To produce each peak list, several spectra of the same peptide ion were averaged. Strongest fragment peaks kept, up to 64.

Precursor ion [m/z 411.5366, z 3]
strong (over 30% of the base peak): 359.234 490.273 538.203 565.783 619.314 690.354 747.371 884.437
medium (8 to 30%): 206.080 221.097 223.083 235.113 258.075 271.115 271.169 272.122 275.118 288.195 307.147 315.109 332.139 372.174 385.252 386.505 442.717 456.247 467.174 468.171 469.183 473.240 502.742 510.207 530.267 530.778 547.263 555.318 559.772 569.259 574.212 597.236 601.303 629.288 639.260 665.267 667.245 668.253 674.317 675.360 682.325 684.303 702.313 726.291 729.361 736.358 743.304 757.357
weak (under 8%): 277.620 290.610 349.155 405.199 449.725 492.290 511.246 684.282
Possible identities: {"NPHHGAEMALR": "high"}
Modifications: none
Calculated mass: 1231.5880 Da
Matched intensity: 56%
Cleavages seen: 9 of 10
Annotated peaks: 235.113: int PH | 271.169: y2-NH3 | 272.122: b5²⁺ | 275.118: int HH | 288.195: y2 | 332.139: b3-NH3 | 349.155: b3 | 359.234: y3 | 372.174: int PHH | 442.717: y8²⁺ | 469.183: b4-NH3 | 473.240: y4-NH3 | 490.273: y4 | 502.742: y9-NH3²⁺ | 511.246: y9²⁺ | 559.772: y10²⁺ | 597.236: b6-NH3 | 601.303: y5-H2O | 619.314: y5 | 690.354: y6 | 726.291: b7-NH3 | 729.361: y7-H2O | 743.304: b7 | 747.371: y7 | 884.437: y8

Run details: Species of origin: Zea mays. Fragmentation was carried out by CID.